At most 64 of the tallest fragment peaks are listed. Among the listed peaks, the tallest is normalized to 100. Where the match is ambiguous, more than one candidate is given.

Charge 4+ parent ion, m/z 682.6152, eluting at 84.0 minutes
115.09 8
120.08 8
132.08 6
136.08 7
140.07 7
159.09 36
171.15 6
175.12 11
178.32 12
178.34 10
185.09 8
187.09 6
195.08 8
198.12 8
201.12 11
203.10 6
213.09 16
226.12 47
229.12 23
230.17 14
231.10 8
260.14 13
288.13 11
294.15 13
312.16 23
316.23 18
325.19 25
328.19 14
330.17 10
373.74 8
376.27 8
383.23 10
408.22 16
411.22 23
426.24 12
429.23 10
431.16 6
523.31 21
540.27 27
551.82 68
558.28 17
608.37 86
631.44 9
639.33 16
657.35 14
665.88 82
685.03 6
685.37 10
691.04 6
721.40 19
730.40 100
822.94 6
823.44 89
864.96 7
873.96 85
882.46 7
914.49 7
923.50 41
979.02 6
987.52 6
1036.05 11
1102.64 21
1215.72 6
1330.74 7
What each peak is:
* 159.09 = imm W
* 175.12 = y1
* 198.12 = internal PQ-28
* 201.12 = internal TV
* 203.10 = a2
* 213.09 = b2-18
* 226.12 = internal PQ
* 229.12 = internal VE
* 230.17 = cleaved tag
* 231.10 = b2
* 260.14 = internal TW-28
* 288.13 = internal TW
* 312.16 = b3-18
* 316.23 = y3^2
* 325.19 = internal VPQ
* 328.19 = internal VVE
* 330.17 = b3
* 373.74 = y4^2
* 411.22 = b4-18
* 426.24 = internal PQVT
* 429.23 = b4
* 431.16 = internal WED
* 523.31 = y7^2
* 540.27 = b5-18
* 551.82 = y8^2
* 558.28 = b5
* 608.37 = y9^2
* 631.44 = y3
* 639.33 = b6-18
* 657.35 = b6
* 665.88 = y10^2
* 691.04 = y16^3
* 721.40 = y11-18^2
* 730.40 = y11^2
* 823.44 = y12^2
* 864.96 = y13-18^2
* 873.96 = y13^2
* 882.46 = b8
* 914.49 = y14-18^2
* 923.50 = y14^2
* 979.02 = y15-17^2
* 987.52 = y15^2
* 1036.05 = y16^2
* 1102.64 = y8
* 1215.72 = y9
* 1330.74 = y10
Peptide call: ETVVEVPQVTWEDIGGLEDVK[TMT6plex]R
Probability: 99%
Next best: -
PTMs: a TMT 6/10/11-plex tag on K21
Elemental formula: C118[13C]4H196N29[15N]O40
Monoisotopic mass: 2726.4330 Da
Mass error: -0.5 ppm
Precursor neutral mass: 2726.432 Da

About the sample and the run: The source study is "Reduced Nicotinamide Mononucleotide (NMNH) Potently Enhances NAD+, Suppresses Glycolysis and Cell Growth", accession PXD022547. The sample was obtained from Homo sapiens. Experimental condition: material: cultured cells. The peptides come from proteins digested with trypsin. Spectra were recorded on Orbitrap Fusion Lumos using HCD fragmentation.